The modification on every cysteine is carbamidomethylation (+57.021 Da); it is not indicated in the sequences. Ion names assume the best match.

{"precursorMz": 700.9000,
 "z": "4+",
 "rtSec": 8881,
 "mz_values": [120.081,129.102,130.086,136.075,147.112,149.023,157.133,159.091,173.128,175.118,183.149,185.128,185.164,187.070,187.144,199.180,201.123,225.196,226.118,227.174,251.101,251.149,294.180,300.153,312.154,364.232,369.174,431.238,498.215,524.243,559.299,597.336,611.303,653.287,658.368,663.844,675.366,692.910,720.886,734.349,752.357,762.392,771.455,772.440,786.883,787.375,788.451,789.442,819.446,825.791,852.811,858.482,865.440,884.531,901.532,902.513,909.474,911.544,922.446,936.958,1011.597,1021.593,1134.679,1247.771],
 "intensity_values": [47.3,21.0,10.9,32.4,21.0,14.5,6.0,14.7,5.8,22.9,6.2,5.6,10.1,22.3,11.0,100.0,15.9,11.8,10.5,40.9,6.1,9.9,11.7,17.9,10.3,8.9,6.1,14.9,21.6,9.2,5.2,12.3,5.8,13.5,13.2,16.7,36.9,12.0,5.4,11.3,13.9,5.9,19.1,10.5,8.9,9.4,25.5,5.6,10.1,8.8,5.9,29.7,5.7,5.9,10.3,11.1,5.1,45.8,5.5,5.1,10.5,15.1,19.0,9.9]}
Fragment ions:
* 199.180 = a2
* 120.081 = imm(F)
* 911.544 = y15++
* 227.174 = b2
* 858.482 = y22+++
* 187.070 = int. EG
* 147.112 = y1
* 129.102 = y1-H2O
* 771.455 = y6
* 1134.679 = y9
* 201.123 = int. TV
* 1021.593 = y8
* 431.238 = y3
* 658.368 = y5
* 692.910 = y11++
* 294.180 = y2
* 130.086 = y1-NH3
* 226.118 = int. PQ
* 1011.597 = y17++
* 1247.771 = y10
* 251.149 = int. HI
* 364.232 = int. HIL
* 884.531 = y7
* 173.128 = int. TV-CO
* 559.299 = y4
ID: IIVEEGHTVPQLVHILHLIVQHFK via the M+1 peak
Estimated probability: 90%
Other candidates: none
PTMs: none
Elemental formula: C132H211N35O32
Calculated mass: 2798.5959 Da
Backbone bonds with an ion: 14 of 23
Protein match: Transformation/transcription domain-associated protein (TRRAP, Q9Y4A5)
Precursor neutral mass: 2799.571 Da (M+1 peak)

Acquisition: Material from Homo sapiens was analysed. The sample: run type: fraction series; strain: HEK293; material: cells; dose: 1 mg peptide; fraction: 04. The protease used was trypsin. Note that fragmentation was by HCD.